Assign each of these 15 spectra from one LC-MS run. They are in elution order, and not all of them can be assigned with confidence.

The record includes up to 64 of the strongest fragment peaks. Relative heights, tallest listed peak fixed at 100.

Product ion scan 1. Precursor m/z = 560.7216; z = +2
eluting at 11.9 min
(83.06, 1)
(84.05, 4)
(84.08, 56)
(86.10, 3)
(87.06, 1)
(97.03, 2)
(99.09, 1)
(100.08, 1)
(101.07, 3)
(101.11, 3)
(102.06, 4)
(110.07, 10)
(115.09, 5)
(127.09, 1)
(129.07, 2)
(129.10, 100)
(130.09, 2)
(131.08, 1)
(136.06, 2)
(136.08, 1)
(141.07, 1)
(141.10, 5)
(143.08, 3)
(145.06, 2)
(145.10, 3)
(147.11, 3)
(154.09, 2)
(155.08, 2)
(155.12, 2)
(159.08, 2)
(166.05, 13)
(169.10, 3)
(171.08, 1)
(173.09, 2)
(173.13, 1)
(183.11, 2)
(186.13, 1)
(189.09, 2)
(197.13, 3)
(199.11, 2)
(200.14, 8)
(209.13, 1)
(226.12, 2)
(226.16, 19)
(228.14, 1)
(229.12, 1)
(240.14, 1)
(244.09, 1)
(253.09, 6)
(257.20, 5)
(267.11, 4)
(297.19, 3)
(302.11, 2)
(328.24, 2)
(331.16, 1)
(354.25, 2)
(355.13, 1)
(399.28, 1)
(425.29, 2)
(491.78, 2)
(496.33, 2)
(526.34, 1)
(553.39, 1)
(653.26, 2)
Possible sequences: {"HEVDGDNTSM(ox)": "90%"}
Backbone bonds with an ion: 4 of 9
Neutral mass: 1119.429 Da
Peak assignments: 84.05: Imm-E-H2O; 87.06: Imm-N; 102.06: Imm-E; 110.07: Imm-H; 166.05: y1; 189.09: y2-CH4SO; 253.09: y2; 267.11: b2; 653.26: b6

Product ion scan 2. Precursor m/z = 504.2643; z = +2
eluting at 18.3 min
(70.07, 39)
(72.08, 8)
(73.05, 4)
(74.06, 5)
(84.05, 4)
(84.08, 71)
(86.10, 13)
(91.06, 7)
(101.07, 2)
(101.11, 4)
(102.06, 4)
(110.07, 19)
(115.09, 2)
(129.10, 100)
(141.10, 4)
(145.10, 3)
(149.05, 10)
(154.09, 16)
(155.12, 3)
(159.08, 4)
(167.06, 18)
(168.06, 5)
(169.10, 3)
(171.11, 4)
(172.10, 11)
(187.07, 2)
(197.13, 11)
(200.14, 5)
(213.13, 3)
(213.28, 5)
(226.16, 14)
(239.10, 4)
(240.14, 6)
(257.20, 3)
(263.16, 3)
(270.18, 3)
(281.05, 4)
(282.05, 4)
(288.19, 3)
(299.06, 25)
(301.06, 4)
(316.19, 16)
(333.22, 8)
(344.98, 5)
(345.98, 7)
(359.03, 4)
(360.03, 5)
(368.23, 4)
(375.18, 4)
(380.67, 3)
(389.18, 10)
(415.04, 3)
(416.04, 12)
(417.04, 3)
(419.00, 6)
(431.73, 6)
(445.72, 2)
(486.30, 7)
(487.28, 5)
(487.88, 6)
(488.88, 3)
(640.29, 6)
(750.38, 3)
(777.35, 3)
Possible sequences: {"KEMGGHHIV": "90%"}
Backbone bonds with an ion: 4 of 8
Neutral mass: 1006.514 Da
Peak assignments: 72.08: Imm-V; 84.05: Imm-E-H2O; 84.08: Imm-K-NH3; 86.10: Imm-L/I; 101.11: a1; 102.06: Imm-E; 110.07: Imm-H; 240.14: b2-H2O; 368.23: y3; 380.67: b7-NH3++; 445.72: b8++; 487.28: y4-H2O; 640.29: b6; 750.38: y7; 777.35: b7

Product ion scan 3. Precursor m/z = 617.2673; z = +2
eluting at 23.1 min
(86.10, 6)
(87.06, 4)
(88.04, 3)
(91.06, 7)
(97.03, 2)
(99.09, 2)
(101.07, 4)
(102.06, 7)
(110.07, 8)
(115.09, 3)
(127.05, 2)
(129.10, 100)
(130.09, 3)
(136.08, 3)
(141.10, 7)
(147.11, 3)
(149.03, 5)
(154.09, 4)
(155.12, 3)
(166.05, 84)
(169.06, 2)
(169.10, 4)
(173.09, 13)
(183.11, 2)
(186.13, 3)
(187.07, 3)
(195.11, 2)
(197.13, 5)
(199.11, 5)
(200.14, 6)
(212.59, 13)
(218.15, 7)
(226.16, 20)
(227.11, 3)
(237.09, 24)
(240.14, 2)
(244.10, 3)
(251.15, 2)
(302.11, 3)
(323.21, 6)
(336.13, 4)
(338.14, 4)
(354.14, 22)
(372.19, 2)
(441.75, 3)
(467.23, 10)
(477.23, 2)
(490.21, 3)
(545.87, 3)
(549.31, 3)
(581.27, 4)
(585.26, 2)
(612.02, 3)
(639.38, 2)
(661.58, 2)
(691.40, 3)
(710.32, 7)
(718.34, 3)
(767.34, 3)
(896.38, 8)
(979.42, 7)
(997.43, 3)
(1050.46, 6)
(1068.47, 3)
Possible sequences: {"SEHINEGETAM(ox)": "90%"}
Backbone bonds with an ion: 8 of 10
Neutral mass: 1232.520 Da
Peak assignments: 86.10: Imm-L/I; 87.06: Imm-N; 102.06: Imm-E; 110.07: Imm-H; 166.05: y1; 169.06: EG-H2O internal; 173.09: y2-CH4SO; 187.07: EG internal; 237.09: y2; 244.10: NE internal; 251.15: HI internal; 336.13: b3-H2O; 338.14: y3; 354.14: b3; 467.23: b4; 490.21: b9-H2O++; 581.27: b5; 585.26: p-CH4SO++; 710.32: b6; 767.34: b7; 896.38: b8; 979.42: b9-H2O; 997.43: b9; 1050.46: b10-H2O; 1068.47: b10

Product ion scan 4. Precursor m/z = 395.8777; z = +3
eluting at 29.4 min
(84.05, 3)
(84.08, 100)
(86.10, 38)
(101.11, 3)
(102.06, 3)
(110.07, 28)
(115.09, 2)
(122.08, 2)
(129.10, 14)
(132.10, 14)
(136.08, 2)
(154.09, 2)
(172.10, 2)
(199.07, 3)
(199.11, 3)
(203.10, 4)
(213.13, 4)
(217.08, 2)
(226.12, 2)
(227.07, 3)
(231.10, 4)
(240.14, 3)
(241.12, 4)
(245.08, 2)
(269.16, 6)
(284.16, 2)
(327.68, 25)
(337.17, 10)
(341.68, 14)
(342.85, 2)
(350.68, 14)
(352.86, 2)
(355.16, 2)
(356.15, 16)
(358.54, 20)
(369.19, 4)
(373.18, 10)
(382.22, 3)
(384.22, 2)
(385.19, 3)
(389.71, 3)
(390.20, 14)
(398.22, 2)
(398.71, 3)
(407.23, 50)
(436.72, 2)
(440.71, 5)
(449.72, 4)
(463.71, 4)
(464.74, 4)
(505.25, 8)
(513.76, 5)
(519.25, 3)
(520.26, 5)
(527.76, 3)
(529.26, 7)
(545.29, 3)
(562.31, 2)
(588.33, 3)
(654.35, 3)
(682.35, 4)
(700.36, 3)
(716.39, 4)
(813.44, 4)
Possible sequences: {"KEDPQRYHL": "99%"}
Backbone bonds with an ion: 7 of 8
Neutral mass: 1184.611 Da
Peak assignments: 84.05: Imm-E-H2O; 84.08: Imm-K-NH3; 86.10: Imm-L/I; 101.11: a1; 102.06: Imm-E; 110.07: Imm-H; 132.10: y1; 136.08: Imm-Y; 217.08: ED-CO internal; 226.12: PQ internal; 227.07: ED-H2O internal; 240.14: b2-H2O; 241.12: b2-NH3; 245.08: ED internal; 269.16: y2; 355.16: b3-H2O; 356.15: b3-NH3; 369.19: b6-NH3++; 373.18: b3; 382.22: PQR internal; 390.20: p-NH3+++; 398.71: y6-NH3++; 407.23: y6++; 464.74: y7++; 519.25: b8-NH3++; 520.26: y8-H2O++; 527.76: b8++; 529.26: y8++; 545.29: PQRY internal; 588.33: y4; 682.35: PQRYH internal; 716.39: y5; 813.44: y6

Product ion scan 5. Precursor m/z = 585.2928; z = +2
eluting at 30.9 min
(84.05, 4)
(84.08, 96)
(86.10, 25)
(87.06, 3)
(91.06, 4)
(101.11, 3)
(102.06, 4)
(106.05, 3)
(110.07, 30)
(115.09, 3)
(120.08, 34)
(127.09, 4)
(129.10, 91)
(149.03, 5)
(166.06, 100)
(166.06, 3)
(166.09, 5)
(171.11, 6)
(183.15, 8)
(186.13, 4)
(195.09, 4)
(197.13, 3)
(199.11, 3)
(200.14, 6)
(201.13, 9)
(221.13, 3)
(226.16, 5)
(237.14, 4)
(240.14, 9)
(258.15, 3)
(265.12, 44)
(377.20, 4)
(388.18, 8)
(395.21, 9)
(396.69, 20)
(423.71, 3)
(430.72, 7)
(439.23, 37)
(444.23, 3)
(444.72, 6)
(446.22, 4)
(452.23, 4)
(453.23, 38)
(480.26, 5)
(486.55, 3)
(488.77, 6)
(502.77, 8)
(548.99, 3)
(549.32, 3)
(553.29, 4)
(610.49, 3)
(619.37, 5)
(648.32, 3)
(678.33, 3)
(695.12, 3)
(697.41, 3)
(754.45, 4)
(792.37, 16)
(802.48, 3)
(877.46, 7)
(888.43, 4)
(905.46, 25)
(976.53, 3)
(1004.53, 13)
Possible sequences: {"KEHGPENIVM(ox)": "99%"}
Backbone bonds with an ion: 7 of 9
Neutral mass: 1168.571 Da
Peak assignments: 84.05: Imm-E-H2O; 84.08: Imm-K-NH3; 86.10: Imm-L/I; 87.06: Imm-N; 101.11: a1; 102.06: Imm-E; 110.07: Imm-H; 166.06: y1; 195.09: HG internal; 201.13: y2-CH4SO; 240.14: b2-H2O; 258.15: b2; 265.12: y2; 377.20: b3-H2O; 388.18: b7-NH3++; 395.21: b3; 396.69: b7++; 444.23: b8-H2O++; 444.72: b8-NH3++; 452.23: b4; 453.23: b8++; 502.77: b9++; 553.29: p-CH4SO++; 678.33: b6; 792.37: b7; 877.46: a8; 888.43: b8-NH3; 905.46: b8; 976.53: a9; 1004.53: b9

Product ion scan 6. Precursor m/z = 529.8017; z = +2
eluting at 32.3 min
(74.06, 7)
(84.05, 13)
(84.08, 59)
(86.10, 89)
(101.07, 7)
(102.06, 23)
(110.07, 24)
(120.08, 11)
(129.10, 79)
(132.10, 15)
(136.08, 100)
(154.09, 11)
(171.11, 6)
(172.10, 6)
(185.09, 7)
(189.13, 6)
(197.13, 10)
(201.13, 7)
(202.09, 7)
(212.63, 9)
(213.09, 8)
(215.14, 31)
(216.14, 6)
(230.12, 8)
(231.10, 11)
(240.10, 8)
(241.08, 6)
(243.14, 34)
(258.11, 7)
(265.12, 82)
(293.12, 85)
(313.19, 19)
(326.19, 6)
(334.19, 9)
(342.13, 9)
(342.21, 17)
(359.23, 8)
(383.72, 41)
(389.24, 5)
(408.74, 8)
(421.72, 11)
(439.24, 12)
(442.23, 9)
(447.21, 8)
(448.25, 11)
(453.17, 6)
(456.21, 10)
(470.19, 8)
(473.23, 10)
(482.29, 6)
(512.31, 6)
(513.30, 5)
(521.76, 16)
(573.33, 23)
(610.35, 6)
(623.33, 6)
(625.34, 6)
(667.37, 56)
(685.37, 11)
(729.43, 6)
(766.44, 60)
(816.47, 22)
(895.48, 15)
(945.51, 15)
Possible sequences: {"LESRPSLSLG": "70%", "IESPRSEKL": "15%"}
Neutral mass: 1057.589 Da
Peak assignments (best match): 84.05: Imm-E-H2O; 86.10: Imm-L/I; 102.06: Imm-E; 171.11: y2-H2O; 189.13: y2; 215.14: a2; 243.14: b2; 389.24: y4; 408.74: y8++; 573.33: y6; 729.43: y7; 816.47: y8; 945.51: y9
Looks chimeric with: YEVGQRHGL/2 at m/z 529.78, with 132.10: y1; 293.12: b2; 326.19: y3; 482.29: y4; 610.35: y5; 667.37: y6; 766.44: y7; 895.48: y8

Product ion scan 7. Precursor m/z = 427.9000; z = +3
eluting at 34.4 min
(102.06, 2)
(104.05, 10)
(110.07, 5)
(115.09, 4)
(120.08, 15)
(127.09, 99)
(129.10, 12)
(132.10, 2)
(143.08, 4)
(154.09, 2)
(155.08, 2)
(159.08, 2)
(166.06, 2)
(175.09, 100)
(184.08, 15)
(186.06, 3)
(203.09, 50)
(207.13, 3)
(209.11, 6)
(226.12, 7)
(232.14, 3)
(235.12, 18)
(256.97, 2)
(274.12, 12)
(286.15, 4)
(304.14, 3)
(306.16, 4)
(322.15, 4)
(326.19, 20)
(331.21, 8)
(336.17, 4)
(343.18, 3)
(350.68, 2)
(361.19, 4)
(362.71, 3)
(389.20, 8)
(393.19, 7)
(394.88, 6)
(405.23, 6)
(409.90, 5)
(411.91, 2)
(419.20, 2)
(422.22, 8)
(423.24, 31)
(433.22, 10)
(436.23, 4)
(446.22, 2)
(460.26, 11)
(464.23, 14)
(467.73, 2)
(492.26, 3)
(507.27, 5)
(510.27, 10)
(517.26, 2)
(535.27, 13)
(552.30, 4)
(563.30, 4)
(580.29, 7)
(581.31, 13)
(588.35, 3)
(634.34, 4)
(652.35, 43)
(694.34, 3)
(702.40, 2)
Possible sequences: {"REFFNKEGRV": "90%"}
Backbone bonds with an ion: 6 of 9
Neutral mass: 1280.678 Da
Peak assignments: 102.06: Imm-E; 120.08: Imm-F; 286.15: b2; 331.21: y3; 405.23: a3; 422.22: p-NH3+++; 433.22: b3; 460.26: y4; 467.73: b7-NH3++; 552.30: a4; 580.29: b4; 588.35: y5; 694.34: b5; 702.40: y6
Looks chimeric with: AMAASPHAV/2 at m/z 427.72, with 203.09: b2; 274.12: b3; 326.19: y3; 423.24: y4; 510.27: y5; 581.31: y6; 652.35: y7

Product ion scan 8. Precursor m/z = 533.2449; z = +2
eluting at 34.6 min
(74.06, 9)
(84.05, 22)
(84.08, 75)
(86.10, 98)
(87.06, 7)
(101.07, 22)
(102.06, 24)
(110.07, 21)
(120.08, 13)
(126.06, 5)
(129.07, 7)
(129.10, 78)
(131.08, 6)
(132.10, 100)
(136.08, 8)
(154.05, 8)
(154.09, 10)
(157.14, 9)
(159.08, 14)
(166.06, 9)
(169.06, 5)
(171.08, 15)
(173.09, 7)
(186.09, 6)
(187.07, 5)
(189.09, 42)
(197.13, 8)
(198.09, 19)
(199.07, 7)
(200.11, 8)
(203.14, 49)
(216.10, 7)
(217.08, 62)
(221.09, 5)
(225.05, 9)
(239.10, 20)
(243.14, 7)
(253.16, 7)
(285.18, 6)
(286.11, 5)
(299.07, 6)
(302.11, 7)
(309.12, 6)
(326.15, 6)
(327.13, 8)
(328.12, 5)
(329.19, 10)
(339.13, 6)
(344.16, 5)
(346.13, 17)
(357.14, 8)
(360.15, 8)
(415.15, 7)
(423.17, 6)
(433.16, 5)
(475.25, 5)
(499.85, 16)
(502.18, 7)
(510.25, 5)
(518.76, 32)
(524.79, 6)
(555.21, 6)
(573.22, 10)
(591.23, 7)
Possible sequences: {"SEESSAQGSAL": "99%"}
Backbone bonds with an ion: 6 of 10
Neutral mass: 1064.475 Da
Peak assignments: 84.05: Imm-E-H2O; 86.10: Imm-L/I; 101.07: Imm-Q; 102.06: Imm-E; 131.08: SA-CO internal; 132.10: y1; 159.08: SA internal; 186.09: QG internal; 189.09: a2; 198.09: GSA-H2O internal; 199.07: b2-H2O; 200.11: AQ internal; 203.14: y2; 216.10: GSA internal; 217.08: b2; 328.12: b3-H2O; 329.19: y4-H2O; 344.16: SAQG internal; 346.13: b3; 415.15: b4-H2O; 433.16: b4; 502.18: b5-H2O; 573.22: b6-H2O; 591.23: b6

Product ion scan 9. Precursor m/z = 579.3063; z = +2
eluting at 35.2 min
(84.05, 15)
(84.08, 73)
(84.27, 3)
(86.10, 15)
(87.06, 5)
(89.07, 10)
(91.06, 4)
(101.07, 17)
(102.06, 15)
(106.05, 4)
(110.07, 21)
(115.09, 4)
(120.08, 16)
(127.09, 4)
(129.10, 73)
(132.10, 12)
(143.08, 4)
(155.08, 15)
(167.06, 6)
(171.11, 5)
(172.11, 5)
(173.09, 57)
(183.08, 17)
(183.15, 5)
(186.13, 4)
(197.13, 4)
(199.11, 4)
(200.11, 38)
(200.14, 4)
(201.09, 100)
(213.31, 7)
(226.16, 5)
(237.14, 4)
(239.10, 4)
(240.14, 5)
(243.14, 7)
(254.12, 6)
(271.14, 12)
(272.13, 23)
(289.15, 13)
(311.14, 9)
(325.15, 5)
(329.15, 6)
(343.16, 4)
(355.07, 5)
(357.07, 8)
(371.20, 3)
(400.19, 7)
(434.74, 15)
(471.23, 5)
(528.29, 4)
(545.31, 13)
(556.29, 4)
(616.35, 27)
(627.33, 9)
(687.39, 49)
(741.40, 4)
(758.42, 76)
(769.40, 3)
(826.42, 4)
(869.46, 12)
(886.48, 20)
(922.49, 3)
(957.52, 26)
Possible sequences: {"AEAQAAARQEL": "99%"}
Backbone bonds with an ion: 8 of 10
Neutral mass: 1156.598 Da
Peak assignments: 84.05: Imm-E-H2O; 86.10: Imm-L/I; 101.07: Imm-Q; 102.06: Imm-E; 115.09: AA-CO internal; 132.10: y1; 143.08: AA internal; 172.11: AQ-CO internal; 173.09: a2; 183.08: b2-H2O; 200.11: AQ internal; 201.09: b2; 243.14: y2-H2O; 254.12: b3-H2O; 271.14: AQA internal; 272.13: b3; 311.14: EAQ-H2O internal; 329.15: EAQ internal; 371.20: y3-H2O; 400.19: b4; 434.74: y8-H2O++; 471.23: b5; 528.29: y4-NH3; 545.31: y4; 616.35: y5; 687.39: y6; 741.40: y7-NH3; 758.42: y7; 769.40: b8; 869.46: y8-NH3; 886.48: y8; 957.52: y9

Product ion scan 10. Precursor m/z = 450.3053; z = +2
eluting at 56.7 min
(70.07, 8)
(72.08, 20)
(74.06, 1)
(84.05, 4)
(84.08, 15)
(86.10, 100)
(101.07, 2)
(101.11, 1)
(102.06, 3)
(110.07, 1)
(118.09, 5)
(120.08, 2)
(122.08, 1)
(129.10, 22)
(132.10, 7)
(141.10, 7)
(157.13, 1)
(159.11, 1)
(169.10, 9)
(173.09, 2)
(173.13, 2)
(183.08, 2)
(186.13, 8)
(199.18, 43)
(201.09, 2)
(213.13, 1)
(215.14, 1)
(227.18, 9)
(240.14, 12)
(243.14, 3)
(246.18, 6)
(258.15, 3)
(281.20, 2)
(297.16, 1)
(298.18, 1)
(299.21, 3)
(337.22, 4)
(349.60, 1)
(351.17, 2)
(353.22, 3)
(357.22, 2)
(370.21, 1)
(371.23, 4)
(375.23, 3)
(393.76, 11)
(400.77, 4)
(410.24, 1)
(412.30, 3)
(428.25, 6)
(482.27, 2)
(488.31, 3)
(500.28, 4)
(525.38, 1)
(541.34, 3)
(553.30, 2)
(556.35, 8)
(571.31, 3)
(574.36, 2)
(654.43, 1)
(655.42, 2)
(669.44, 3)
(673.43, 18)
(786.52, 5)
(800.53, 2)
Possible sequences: {"LLGKIEKV": "98%"}
Backbone bonds with an ion: 6 of 7
Neutral mass: 898.596 Da
Peak assignments: 72.08: Imm-V; 84.05: Imm-E-H2O; 84.08: Imm-K-NH3; 86.10: Imm-L/I; 101.11: Imm-K; 102.06: Imm-E; 118.09: y1; 186.13: GK internal; 199.18: a2; 215.14: IE-CO internal; 227.18: b2; 240.14: EK-H2O internal; 243.14: IE internal; 246.18: y2; 258.15: EK internal; 299.21: LGK internal; 337.22: y6++; 353.22: KIE-H2O internal; 357.22: y3-H2O; 371.23: KIE internal; 375.23: y3; 393.76: y7++; 412.30: b4; 428.25: GKIE internal; 488.31: y4; 525.38: b5; 654.43: b6; 655.42: y6-H2O; 673.43: y6; 786.52: y7

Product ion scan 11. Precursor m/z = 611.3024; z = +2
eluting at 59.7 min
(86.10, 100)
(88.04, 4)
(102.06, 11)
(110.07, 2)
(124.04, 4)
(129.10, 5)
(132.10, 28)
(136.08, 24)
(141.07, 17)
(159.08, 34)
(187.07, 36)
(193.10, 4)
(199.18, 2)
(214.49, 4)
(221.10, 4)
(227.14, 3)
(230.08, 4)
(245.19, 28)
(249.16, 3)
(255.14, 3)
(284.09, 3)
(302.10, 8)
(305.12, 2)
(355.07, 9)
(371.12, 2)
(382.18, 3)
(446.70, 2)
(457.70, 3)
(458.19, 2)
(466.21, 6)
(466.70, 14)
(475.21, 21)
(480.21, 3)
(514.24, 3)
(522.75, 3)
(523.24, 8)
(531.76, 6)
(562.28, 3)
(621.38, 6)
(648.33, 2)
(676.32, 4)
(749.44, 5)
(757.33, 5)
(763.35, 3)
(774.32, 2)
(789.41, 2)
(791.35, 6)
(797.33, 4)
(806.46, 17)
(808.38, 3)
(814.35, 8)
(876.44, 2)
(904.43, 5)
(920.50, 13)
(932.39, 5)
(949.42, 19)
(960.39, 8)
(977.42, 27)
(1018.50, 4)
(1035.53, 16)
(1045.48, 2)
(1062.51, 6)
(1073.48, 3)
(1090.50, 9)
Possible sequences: {"GEDNGQRGYLL": "99%"}
Backbone bonds with an ion: 9 of 10
Neutral mass: 1220.590 Da
Peak assignments: 86.10: Imm-L/I; 88.04: Imm-D; 102.06: Imm-E; 132.10: y1; 136.08: Imm-Y; 159.08: a2; 187.07: b2; 193.10: GY-CO internal; 221.10: GY internal; 230.08: DN internal; 245.19: y2; 284.09: b3-H2O; 302.10: b3; 480.21: b9-H2O++; 621.38: y5; 749.44: y6; 757.33: b7; 797.33: b8-NH3; 806.46: y7; 814.35: b8; 920.50: y8; 949.42: a9; 960.39: b9-NH3; 977.42: b9; 1018.50: y9-NH3; 1035.53: y9; 1062.51: a10; 1073.48: b10-NH3; 1090.50: b10

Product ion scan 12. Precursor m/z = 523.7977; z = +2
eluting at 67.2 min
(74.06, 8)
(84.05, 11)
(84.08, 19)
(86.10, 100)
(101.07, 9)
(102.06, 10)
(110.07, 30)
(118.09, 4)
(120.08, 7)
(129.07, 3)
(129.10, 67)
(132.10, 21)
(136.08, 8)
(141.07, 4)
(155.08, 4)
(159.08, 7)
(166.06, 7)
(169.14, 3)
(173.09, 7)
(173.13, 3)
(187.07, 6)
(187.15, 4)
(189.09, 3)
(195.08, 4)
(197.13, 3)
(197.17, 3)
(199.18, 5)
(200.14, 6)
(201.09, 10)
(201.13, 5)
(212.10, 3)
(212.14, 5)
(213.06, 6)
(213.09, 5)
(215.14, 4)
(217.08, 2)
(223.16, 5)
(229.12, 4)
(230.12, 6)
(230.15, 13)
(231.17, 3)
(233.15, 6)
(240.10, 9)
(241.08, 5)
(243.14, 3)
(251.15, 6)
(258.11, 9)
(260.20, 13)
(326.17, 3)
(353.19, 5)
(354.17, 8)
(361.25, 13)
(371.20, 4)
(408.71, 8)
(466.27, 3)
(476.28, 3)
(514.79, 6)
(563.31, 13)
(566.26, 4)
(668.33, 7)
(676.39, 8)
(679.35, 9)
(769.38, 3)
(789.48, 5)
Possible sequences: {"QELLSDTKL": "99%"}
Backbone bonds with an ion: 7 of 8
Neutral mass: 1045.581 Da
Peak assignments: 74.06: Imm-T; 84.05: Imm-E-H2O; 84.08: Imm-K-NH3; 86.10: Imm-L/I; 101.07: a1; 102.06: Imm-E; 132.10: y1; 173.13: LS-CO internal; 189.09: DT-CO internal; 201.13: LS internal; 212.14: TK-H2O internal; 215.14: EL-CO internal; 217.08: DT internal; 230.12: a2; 230.15: TK internal; 240.10: b2-H2O; 241.08: b2-NH3; 243.14: EL internal; 258.11: b2; 260.20: y2; 353.19: b3-H2O; 354.17: b3-NH3; 361.25: y3; 371.20: b3; 466.27: b4-H2O; 476.28: y4; 514.79: p-H2O++; 563.31: y5; 668.33: b6-H2O; 676.39: y6; 769.38: b7-H2O; 789.48: y7

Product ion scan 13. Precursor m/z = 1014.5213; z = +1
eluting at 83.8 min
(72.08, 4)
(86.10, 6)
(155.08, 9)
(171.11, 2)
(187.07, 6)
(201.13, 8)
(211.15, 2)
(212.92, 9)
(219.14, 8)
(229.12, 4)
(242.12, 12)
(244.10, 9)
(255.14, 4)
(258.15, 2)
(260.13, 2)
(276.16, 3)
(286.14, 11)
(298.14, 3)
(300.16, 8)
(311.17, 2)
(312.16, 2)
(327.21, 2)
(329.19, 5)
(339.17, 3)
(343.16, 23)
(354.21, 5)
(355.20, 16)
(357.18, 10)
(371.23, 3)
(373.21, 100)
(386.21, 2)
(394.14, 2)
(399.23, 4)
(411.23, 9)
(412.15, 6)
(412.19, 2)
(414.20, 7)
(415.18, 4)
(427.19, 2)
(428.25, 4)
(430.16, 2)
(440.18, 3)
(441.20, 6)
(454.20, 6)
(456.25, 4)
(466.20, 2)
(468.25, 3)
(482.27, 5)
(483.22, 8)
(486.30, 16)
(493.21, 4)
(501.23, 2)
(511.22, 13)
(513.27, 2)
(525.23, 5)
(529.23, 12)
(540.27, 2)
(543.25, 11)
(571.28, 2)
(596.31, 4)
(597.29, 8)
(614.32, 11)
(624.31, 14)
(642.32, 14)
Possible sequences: {"GEVGADLPGSL": "99%"}
Backbone bonds with an ion: 8 of 10
Neutral mass: 1013.514 Da
Peak assignments: 72.08: Imm-V; 86.10: Imm-L/I; 155.08: PG internal; 187.07: b2; 201.13: y2-H2O; 211.15: LP internal; 219.14: y2; 229.12: EV internal; 242.12: PGS internal; 244.10: GAD internal; 258.15: a3; 276.16: y3; 286.14: b3; 300.16: ADL internal; 343.16: b4; 355.20: y4-H2O; 357.18: EVGA internal; 373.21: y4; 386.21: a5; 414.20: b5; 486.30: y5; 501.23: a6; 511.22: b6-H2O; 529.23: b6; 614.32: a7; 624.31: b7-H2O; 642.32: b7

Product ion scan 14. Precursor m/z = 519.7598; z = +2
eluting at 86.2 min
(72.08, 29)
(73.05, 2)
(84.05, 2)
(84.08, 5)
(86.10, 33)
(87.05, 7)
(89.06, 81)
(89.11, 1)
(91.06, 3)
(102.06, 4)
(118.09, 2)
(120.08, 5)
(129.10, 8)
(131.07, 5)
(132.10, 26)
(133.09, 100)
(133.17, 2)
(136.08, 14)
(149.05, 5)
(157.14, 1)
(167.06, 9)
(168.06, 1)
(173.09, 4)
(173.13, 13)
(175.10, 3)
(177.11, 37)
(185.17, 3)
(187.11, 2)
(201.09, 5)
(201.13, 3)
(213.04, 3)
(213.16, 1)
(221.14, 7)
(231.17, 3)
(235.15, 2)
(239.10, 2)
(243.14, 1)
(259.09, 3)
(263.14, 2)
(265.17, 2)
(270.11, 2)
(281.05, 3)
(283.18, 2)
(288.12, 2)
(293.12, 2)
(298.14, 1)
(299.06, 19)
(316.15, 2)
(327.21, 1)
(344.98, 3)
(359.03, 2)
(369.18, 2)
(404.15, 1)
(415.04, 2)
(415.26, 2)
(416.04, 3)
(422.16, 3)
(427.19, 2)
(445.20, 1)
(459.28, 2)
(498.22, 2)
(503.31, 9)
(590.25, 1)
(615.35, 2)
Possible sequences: {"AESVEEYVL": "80%", "ISDEFSEVI": "5%"}
Neutral mass: 1037.505 Da
Peak assignments (best match): 72.08: Imm-V; 84.05: Imm-E-H2O; 86.10: Imm-L/I; 102.06: Imm-E; 132.10: y1; 136.08: Imm-Y; 173.09: a2; 201.09: b2; 213.16: y2-H2O; 231.17: y2; 270.11: b3-H2O; 288.12: b3; 298.14: ESV-H2O internal; 316.15: ESV internal; 369.18: b4-H2O; 404.15: EEY-H2O internal; 422.16: EEY internal; 445.20: ESVE internal; 498.22: b5-H2O

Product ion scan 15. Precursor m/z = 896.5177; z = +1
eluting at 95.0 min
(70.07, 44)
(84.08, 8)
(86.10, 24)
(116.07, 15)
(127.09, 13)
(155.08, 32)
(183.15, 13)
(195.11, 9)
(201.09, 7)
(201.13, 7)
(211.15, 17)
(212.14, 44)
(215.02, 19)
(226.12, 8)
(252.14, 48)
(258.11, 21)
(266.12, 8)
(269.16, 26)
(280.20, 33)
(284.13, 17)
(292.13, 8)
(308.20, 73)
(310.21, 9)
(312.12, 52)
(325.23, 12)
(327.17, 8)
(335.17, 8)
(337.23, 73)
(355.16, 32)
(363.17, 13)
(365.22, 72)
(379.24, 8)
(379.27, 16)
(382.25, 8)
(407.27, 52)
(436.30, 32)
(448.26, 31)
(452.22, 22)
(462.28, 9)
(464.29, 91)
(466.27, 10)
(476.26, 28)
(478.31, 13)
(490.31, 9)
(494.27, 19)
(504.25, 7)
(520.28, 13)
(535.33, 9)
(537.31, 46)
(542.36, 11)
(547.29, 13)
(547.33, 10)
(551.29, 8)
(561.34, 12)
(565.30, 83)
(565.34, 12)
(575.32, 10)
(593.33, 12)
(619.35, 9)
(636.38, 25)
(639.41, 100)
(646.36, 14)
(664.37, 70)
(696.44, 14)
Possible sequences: {"AEGPPIVTL": "99%"}
Backbone bonds with an ion: 6 of 8
Neutral mass: 895.510 Da
Peak assignments: 70.07: Imm-P; 86.10: Imm-L/I; 201.09: b2; 252.14: GPP internal; 258.11: b3; 266.12: EGP-H2O internal; 284.13: EGP internal; 308.20: PPI internal; 310.21: PIV internal; 327.17: a4; 355.16: b4; 365.22: GPPI internal; 407.27: PPIV internal; 452.22: b5; 537.31: a6; 542.36: y5; 547.29: b6-H2O; 565.30: b6; 636.38: a7; 639.41: y6; 646.36: b7-H2O; 664.37: b7; 696.44: y7

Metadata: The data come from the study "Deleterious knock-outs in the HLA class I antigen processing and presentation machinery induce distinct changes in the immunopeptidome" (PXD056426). Sample from Homo sapiens. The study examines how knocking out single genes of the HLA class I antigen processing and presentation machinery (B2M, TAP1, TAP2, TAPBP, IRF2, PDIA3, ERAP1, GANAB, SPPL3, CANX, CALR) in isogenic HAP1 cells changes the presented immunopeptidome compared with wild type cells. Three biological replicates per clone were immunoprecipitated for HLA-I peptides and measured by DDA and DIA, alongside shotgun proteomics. Sample details: strain: HAP1; material: cultured cells; extract: HLA class I immunopeptides (W6/32 immunoprecipitation). Digestion protocol: none (no protease). Peptides were fragmented with HCD and the spectra were recorded on Q Exactive HF.